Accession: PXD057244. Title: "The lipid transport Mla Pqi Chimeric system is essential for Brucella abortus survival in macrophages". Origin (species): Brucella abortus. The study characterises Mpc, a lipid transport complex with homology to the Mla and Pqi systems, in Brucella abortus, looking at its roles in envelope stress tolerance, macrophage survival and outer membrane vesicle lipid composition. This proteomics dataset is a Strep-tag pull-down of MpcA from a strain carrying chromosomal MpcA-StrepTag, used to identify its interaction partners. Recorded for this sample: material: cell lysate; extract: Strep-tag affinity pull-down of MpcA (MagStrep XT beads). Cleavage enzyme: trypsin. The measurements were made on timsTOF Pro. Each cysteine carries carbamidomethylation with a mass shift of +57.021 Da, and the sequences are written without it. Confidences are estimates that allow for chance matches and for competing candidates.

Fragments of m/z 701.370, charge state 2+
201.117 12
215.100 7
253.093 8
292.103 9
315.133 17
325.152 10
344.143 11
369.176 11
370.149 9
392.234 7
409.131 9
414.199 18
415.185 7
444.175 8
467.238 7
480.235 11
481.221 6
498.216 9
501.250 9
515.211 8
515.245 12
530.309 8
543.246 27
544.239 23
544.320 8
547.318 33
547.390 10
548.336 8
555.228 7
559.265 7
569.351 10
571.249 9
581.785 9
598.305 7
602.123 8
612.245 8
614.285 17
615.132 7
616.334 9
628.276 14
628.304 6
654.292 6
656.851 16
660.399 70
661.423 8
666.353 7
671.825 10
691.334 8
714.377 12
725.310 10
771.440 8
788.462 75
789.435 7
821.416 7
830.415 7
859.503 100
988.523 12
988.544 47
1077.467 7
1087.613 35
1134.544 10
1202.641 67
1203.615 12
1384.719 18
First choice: AQDVEAQLTATVR
How sure: confident
Lower-ranked matches: -
Modifications: none
Theoretical neutral mass: 1400.7260 Da
Matched intensity: 58%
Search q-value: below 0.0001
Protein: DUF883 domain-containing protein (BruAb1_1648, Q57BL6)
Neutral mass: 1400.725 Da
Residues the ladder does not order: A1-Q2, T9-R13
What each peak is:
ion	m/z
y8+	859.503
y7+	788.462
y6+	660.399
y11+	1202.641
y9+	988.544
y10+	1087.613
y5+	547.318
b5+	543.246
b4+	414.199
b6+	614.285
b3+	315.133
y12-H2O++	656.851
a5+	515.245
internal-DVE	344.143
b7-NH3+	725.310
y7-NH3+	771.440
y10++	544.320
internal-DVEA	415.185